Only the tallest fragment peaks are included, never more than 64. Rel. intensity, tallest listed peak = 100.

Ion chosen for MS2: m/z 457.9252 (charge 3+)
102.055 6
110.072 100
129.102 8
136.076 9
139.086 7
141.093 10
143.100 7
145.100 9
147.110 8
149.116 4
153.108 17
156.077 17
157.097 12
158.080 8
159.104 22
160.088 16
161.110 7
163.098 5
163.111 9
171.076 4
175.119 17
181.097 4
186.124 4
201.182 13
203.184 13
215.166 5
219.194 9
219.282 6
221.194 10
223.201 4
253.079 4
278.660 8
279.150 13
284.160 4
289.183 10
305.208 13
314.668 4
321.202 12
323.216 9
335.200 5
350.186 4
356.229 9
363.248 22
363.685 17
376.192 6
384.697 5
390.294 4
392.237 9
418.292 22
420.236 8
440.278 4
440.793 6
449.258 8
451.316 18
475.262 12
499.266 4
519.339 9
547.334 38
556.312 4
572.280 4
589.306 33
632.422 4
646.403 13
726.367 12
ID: [iTRAQ8plex]-LEVHNVNSR, probability 99%
Modifications: an iTRAQ 8-plex tag on the N-terminus
Explained intensity: 42%
Bonds covered: 7 of 8
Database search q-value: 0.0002
Organism: Penaeus vannamei
Peak labels:
* 102.055 = immonium E
* 110.072 = immonium H
* 175.119 = y1+
* 363.685 = y6++
* 376.192 = y3+
* 392.237 = b4++
* 418.292 = b1+
* 449.258 = b5++
* 475.262 = y4+
* 519.339 = a2+
* 547.334 = b2+
* 572.280 = y5-NH3+
* 589.306 = y5+
* 646.403 = b3+
* 726.367 = y6+

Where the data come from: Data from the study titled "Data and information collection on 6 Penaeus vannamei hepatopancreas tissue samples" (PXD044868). Species: Penaeus vannamei. Recorded for this sample: material: hepatopancreas; treatment: white spot syndrome virus infection; time: 12 h post infection. The protein sample was treated with trypsin for digestion. Acquired on Q Exactive HF.